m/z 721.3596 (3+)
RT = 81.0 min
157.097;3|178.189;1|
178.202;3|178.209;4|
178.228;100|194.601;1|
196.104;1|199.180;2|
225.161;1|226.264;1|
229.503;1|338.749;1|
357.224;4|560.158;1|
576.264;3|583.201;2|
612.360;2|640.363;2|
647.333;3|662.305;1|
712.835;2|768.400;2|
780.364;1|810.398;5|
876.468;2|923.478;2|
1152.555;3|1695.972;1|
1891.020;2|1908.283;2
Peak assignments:
y5: 647.333
y6 +Y: 810.398
y7 +L: 923.478
y9 +ND: 1152.555
b3 +RSL: 357.224
b5 +PW: 640.363
b6 +Q: 768.400
a5: 612.360
Match: RSLPWQNQNDLYEETLR - 0.90
PTMs: none
Chemical formula: C94H144N28O31
Theoretical neutral mass: 2161.0552 Da
Precursor error: +0.8 ppm
Share of listed intensity explained: 14%
Bonds covered: 7 of 16
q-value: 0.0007
Precursor neutral mass: 2161.057 Da
Stretches of unproven order: R1-L3, P4-W5, N7-Q8, N9-D10, E13-R17

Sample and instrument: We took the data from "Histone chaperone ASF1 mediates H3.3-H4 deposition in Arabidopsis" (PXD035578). The sample originates from Arabidopsis thaliana. Protein digestion was performed with trypsin. Which fragmentation method? HCD.